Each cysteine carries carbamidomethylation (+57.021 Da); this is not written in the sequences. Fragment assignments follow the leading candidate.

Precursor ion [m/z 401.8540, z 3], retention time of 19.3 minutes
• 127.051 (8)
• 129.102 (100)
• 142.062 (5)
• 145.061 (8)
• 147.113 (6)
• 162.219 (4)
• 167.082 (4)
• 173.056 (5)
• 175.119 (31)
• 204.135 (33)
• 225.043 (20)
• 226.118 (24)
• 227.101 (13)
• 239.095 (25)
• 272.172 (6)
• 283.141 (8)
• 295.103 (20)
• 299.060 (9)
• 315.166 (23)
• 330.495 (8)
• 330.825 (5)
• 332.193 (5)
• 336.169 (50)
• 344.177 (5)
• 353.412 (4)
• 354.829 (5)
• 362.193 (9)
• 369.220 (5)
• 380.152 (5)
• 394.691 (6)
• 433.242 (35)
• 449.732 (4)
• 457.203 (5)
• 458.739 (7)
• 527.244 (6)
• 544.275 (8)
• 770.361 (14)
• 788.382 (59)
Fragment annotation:
- 147.113: y1
- 204.135: y2
- 332.193: y3
- 433.242: y4
- 788.382: y7
- 394.691: y7++
- 458.739: y8++
- 173.056: b2
- 129.102: y1-H2O
- 315.166: y3-NH3
- 544.275: y5-H2O
- 770.361: y7-H2O
- 449.732: y8-H2O++
- 145.061: a2
Peptide: DGDKPEETQGK
Confidence in the match: 99%
Modifications: none
Calculated mass: 1202.5415 Da
Error: -1.1 ppm
Matched intensity: 53%
Bonds covered: 7 of 10
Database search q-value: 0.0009
From protein: Neutral alpha-glucosidase AB (GANAB, Q14697)
Location: 207-217
Species: Homo sapiens
Neutral mass: 1202.540 Da
Order taken from the database: D1-G2, P5-E7

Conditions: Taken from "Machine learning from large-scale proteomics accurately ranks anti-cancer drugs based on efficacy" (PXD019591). Sampled organism(s): Homo sapiens. The protease used was trypsin. The measurements were made on Q Exactive Plus.